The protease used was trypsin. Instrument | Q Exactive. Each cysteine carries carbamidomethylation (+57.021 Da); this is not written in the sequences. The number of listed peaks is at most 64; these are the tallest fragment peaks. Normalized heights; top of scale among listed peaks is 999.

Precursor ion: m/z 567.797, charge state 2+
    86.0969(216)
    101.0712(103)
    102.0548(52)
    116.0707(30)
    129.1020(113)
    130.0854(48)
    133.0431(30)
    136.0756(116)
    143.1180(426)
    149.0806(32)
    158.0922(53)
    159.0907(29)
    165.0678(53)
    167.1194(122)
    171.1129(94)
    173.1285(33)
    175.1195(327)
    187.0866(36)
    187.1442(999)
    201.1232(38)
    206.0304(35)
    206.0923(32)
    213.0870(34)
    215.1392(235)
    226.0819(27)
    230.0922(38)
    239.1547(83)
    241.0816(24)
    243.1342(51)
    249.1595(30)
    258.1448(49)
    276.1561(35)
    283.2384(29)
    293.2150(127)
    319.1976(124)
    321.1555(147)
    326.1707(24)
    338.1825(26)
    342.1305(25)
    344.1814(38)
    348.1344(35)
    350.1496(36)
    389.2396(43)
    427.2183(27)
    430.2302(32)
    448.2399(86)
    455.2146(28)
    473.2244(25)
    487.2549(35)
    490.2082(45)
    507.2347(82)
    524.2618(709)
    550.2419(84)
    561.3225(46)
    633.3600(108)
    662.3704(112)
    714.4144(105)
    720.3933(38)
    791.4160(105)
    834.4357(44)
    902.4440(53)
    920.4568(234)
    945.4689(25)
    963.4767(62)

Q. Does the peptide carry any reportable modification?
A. Modifications to report: none.

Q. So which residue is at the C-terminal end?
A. Lysine [K].

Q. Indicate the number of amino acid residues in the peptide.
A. 10 residues in total.

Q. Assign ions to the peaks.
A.
immonium L/I 86.0969
immonium E 102.0548
y1-18 129.1020
y1-17 130.0854
a2 187.1442
y2-17 201.1232
b2 215.1392
y3 319.1976
b3-18 326.1707
b3 344.1814
y4-18 430.2302
y4 448.2399
b4-18 455.2146
b4 473.2244
y5 561.3225
y6 662.3704
y7 791.4160
y8-18 902.4440
y8 920.4568

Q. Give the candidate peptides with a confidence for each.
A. TLEETLETAK, 0.99

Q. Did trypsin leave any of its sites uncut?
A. It has none.

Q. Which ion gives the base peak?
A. m/z 187.1442, ion a2, the first 2 residues (TL), charge 1+, minus CO.

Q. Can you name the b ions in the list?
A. b2, b3 and b4.

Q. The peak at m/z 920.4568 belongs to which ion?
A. mz=920.4568; ion=y8; description=the last 8 residues (EETLETAK), charge 1+